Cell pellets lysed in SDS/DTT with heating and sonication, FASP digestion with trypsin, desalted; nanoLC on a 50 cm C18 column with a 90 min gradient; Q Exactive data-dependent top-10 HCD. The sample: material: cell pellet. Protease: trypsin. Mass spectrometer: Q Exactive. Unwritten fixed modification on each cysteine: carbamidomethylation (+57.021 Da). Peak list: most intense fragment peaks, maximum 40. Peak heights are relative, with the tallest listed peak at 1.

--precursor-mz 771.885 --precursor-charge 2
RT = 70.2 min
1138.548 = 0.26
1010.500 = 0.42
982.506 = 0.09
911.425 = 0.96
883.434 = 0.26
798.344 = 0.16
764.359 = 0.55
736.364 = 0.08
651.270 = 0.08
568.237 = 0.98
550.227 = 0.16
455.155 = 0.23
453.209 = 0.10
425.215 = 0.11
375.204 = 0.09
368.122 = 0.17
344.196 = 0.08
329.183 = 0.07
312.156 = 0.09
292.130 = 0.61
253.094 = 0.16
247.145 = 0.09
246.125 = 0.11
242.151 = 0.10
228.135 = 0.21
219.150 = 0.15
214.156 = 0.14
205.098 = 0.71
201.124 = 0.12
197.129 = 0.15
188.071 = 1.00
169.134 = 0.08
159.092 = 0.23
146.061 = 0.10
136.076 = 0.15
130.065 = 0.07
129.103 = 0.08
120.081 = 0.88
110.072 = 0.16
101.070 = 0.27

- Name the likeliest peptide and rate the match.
  LSDHDPVFVQLSW - 0.99

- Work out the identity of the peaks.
  205.098: y1 | 292.130: y2 | 201.124: b2 | 453.209: b4 | 568.237: b5 | 764.359: b7 | 911.425: b8 | 1010.500: b9 | 1138.548: b10 | 550.227: b5-H2O | 425.215: a4 | 736.364: a7 | 883.434: a8 | 982.506: a9 | 169.134: PV-CO internal | 197.129: PV internal | 214.156: QL-CO internal | 219.150: VF-CO internal | 228.135: VQ internal | 242.151: QL internal | 247.145: VF internal | 253.094: DH internal | 312.156: DPV internal | 329.183: QLS internal | 344.196: PVF internal | 368.122: DHD internal | 375.204: FVQ internal | 455.155: SDHD internal | 101.070: immonium Q | 110.072: immonium H | 120.081: immonium F | 159.092: immonium W

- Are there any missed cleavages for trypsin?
  None were missed.